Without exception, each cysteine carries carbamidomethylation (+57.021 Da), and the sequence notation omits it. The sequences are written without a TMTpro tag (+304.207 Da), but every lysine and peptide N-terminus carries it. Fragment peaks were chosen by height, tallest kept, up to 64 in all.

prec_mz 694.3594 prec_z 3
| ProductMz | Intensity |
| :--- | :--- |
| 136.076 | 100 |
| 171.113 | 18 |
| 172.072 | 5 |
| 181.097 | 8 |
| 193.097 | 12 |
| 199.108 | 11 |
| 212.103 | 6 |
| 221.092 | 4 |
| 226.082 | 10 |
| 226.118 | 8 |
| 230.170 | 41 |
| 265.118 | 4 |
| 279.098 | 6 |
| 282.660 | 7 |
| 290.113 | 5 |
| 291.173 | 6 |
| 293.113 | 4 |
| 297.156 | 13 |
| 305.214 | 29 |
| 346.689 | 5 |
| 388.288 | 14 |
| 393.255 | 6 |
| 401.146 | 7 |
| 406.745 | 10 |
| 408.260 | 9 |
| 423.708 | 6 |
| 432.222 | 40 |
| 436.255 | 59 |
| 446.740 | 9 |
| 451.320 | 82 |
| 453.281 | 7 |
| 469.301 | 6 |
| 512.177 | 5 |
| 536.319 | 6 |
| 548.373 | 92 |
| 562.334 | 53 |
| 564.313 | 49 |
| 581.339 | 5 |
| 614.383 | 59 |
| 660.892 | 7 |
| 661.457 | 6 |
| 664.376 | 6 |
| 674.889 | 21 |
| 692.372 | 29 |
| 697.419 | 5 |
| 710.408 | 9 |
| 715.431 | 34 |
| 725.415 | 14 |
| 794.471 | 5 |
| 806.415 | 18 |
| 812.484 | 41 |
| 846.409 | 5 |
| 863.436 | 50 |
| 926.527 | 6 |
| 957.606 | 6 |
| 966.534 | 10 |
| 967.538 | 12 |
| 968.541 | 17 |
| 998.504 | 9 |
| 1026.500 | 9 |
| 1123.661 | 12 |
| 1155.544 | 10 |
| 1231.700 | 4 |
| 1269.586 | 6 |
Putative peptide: MQQNGYENPTYK (prob. 99%)
Modified residues: only the fixed ones
Molecular formula: C79[13C]14H143N19[15N]4O28S
Monoisotopic mass: 2080.0545 Da
Precursor error: +0.9 ppm
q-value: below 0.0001
Protein match: Amyloid-beta precursor protein (APP, P05067)
Peaks accounted for: imm Y = 136.076; int PT-CO = 171.113; int NG = 172.072; int PT-H2O = 181.097; int GY-CO = 193.097; int PT = 199.108; int NP = 212.103; int GY = 221.092; int TY = 265.118; int YE = 293.113; cleaved tag = 305.214; y4++ = 406.745; a1+ = 408.260; b1+ = 436.255; y1+ = 451.320; a2+ = 536.319; b2+ = 564.313; y2+ = 614.383; a3+ = 664.376; b3+ = 692.372; y3-H2O+ = 697.419; y3+ = 715.431; y4-H2O+ = 794.471; b4+ = 806.415; y4+ = 812.484; b5-NH3+ = 846.409; b5+ = 863.436; y5+ = 926.527; a6+ = 998.504; b6+ = 1026.500; b7+ = 1155.544; b8+ = 1269.586

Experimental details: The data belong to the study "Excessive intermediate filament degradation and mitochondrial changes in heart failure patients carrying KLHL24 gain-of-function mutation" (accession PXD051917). Species: Homo sapiens. The protein sample was treated with trypsin for digestion. The instrument in this experiment was Orbitrap Exploris 480; ions were fragmented by HCD.